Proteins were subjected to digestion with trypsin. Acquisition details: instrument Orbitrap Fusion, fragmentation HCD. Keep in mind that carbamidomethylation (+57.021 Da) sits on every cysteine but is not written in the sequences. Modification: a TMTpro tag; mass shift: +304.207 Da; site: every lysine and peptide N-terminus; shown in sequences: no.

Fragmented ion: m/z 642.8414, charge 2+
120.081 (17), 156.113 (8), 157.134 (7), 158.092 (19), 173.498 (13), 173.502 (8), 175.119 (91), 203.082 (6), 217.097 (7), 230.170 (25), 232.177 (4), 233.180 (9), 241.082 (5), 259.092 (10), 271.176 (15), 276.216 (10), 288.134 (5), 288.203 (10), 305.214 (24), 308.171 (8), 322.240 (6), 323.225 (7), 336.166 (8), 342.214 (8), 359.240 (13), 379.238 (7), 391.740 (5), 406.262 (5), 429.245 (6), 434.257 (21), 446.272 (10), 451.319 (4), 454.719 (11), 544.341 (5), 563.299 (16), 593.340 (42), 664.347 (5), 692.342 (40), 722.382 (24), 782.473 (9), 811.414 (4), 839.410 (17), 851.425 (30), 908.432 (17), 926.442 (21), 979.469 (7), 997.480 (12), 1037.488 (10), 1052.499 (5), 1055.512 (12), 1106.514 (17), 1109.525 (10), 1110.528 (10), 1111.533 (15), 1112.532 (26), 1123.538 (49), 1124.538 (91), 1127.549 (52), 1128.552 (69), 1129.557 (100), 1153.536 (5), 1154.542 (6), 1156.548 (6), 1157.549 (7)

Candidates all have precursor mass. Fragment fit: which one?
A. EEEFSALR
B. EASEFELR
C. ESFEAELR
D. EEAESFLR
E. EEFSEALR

Candidate A. Match counts for b and y ions: 13 for A, 5 for B, 5 for C, 7 for D and 9 for E.

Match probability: 0.99
Ion assignments: y1 +R at 175.119, y2 +L at 288.203, y3 +A at 359.240, y4 +S at 446.272, y5 +F at 593.340, y6 +E at 722.382, y7 +E at 851.425, b1 +E at 434.257, b2 +E at 563.299, b3 +E at 692.342, b4 +F at 839.410, b5 +S at 926.442, b6 +A at 997.480, y1-NH3 at 158.092, y2-NH3 at 271.176, y3-NH3 at 342.214, y4-NH3 at 429.245, b5-H2O at 908.432, b6-H2O at 979.469, a1 at 406.262, a3 at 664.347, a4 at 811.414, Imm-F at 120.081, intact tag at 305.214